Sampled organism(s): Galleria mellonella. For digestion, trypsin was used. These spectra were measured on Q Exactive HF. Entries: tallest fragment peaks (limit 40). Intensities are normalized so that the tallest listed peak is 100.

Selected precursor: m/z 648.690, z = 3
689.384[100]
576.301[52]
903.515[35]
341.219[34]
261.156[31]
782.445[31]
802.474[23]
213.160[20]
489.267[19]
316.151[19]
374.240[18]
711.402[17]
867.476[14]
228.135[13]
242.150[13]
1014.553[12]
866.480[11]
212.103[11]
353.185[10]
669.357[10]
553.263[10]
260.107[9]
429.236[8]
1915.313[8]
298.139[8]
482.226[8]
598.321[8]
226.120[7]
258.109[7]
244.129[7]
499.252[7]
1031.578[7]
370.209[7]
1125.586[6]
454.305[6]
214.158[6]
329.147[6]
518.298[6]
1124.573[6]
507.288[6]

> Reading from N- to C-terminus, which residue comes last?
Lysine, i.e. K.

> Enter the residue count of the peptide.
17 residues long.

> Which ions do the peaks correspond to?
213.160 is b2, 214.158 is int(QL-CO), 228.135 is int(VQ), 242.150 is int(QL), 244.129 is y2-NH3, 258.109 is int(QE), 260.107 is int(MQ), 261.156 is y2, 298.139 is int(LSD-H2O), 316.151 is int(LSD), 329.147 is int(QEA), 341.219 is b3, 370.209 is int(QLQ), 374.240 is y3, 429.236 is int(ILSD), 454.305 is b4, 489.267 is y4, 499.252 is int(QLQE), 507.288 is y9-H2O^2+, 576.301 is y5, 689.384 is y6, 711.402 is b6, 782.445 is b7, 802.474 is y7, 903.515 is y8, 1014.553 is y9-NH3, 1031.578 is y9, 1124.573 is b10-H2O, 1125.586 is b10-H2O isotope

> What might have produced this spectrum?
IVQLQEAMQTILSDLNK
How sure: 99%

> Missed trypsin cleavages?
None present.

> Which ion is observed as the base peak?
At m/z 689.384 the ion is y6, which denotes the last 6 residues (LSDLNK), charge 1+.

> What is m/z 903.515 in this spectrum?
The ion at m/z 903.515 is y8, corresponding to the last 8 residues (TILSDLNK), charge 1+.